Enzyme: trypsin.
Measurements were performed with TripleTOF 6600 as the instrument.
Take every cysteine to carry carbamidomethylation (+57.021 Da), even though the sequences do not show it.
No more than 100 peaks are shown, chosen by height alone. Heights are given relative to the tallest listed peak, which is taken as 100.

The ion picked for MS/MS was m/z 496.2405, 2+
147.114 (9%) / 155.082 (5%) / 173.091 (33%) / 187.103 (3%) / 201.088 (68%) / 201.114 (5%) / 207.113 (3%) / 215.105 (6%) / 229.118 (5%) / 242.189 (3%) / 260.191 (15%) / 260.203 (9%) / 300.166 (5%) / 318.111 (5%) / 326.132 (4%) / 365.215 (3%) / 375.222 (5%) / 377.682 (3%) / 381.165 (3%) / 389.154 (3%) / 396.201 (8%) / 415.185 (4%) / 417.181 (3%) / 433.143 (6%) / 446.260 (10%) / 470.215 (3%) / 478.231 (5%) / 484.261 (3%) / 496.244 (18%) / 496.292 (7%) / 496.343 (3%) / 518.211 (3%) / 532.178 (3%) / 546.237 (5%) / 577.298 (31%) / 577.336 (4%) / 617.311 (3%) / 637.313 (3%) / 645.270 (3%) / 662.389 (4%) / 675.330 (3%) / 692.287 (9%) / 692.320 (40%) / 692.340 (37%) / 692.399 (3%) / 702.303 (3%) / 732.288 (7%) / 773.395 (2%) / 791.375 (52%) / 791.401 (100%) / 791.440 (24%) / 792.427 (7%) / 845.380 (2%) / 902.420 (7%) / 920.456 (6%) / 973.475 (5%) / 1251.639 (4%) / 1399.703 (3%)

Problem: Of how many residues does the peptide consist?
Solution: Number of residues: 9.

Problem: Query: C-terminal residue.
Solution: K = lysine.

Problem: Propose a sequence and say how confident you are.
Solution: AEVDMADIK (confident)

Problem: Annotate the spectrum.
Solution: 147.11 y_1; 173.09 a_2; 201.09 b_2; 215.11 int(VD); 229.12 int(EV); 242.19 y_2-H2O; 260.19 y_2; 300.17 b_3; 318.11 int(DMA); 375.22 y_3; 396.20 y_7++; 415.19 b_4; 417.18 int(VDMA); 433.14 int(DMAD); 446.26 y_4; 496.24 prec++; 546.24 b_5; 577.30 y_5; 675.33 y_6-NH3; 692.32 y_6; 732.29 b_7; 773.40 y_7-H2O; 791.40 y_7; 845.38 b_8; 902.42 y_8-H2O; 920.46 y_8

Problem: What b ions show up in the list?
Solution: b2, b3, b4, b5, b7 and b8.